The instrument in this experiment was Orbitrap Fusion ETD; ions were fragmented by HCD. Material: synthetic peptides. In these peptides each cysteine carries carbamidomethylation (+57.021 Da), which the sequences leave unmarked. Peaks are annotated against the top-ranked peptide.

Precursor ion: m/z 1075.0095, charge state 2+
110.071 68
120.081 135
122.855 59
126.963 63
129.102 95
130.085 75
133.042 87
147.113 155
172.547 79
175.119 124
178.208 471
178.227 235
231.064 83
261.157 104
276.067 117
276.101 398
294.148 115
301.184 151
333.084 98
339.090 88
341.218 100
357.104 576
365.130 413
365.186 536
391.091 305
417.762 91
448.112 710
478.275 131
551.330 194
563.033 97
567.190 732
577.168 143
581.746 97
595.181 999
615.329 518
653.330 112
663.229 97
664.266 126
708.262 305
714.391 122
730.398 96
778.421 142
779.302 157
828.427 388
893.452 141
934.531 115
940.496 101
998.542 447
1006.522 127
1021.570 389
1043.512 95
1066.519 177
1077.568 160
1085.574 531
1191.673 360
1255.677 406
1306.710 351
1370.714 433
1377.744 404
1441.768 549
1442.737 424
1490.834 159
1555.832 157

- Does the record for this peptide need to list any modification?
  Yes. Mods: oxidation on M19.

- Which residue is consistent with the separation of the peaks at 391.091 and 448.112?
  With a residue mass of 57.021, glycine (G) matches the gap of 57.021.

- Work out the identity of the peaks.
  595.181 -> b5; 567.190 -> a5; 448.112 -> b4; 1441.768 -> y14; 365.186 -> y3; 1085.574 -> y10; 615.329 -> y5; 998.542 -> y9; 1370.714 -> y13; 365.130 -> int CGF; 1255.677 -> y12; 1377.744 -> y14-CH4SO; 1021.570 -> y10-CH4SO; 828.427 -> y7; 1191.673 -> y12-CH4SO; 1306.710 -> y13-CH4SO; 708.262 -> b6; 391.091 -> b3; 551.330 -> y5-CH4SO; 1490.834 -> y15-CH4SO; 779.302 -> b7; 147.113 -> y1; 301.184 -> y3-CH4SO; 577.168 -> b5-H2O; 120.081 -> imm. F; 478.275 -> y4; 714.391 -> y6; 276.067 -> int DC; 294.148 -> y2; 261.157 -> int FL; 333.084 -> int DCG; 129.102 -> y1-H2O; 133.042 -> imm. C(cam); 231.064 -> b2; 130.085 -> y1-NH3; 110.071 -> imm. H

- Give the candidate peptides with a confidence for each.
  DDCGFLADGLSGLNVHIAM[+15.9949]K (prob. 99%)

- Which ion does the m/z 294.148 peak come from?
  The peak at m/z 294.148 belongs to y2, i.e. the last 2 residues (MK), charge 1+.

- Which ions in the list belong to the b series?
  b2, b3, b4, b5, b6 and b7.

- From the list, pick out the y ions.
  y1, y2, y3, y4, y5, y6, y7, y9, y10, y12, y13 and y14.

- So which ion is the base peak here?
  The ion b5 accounts for m/z 595.181: the first 5 residues (DDCGF), charge 1+.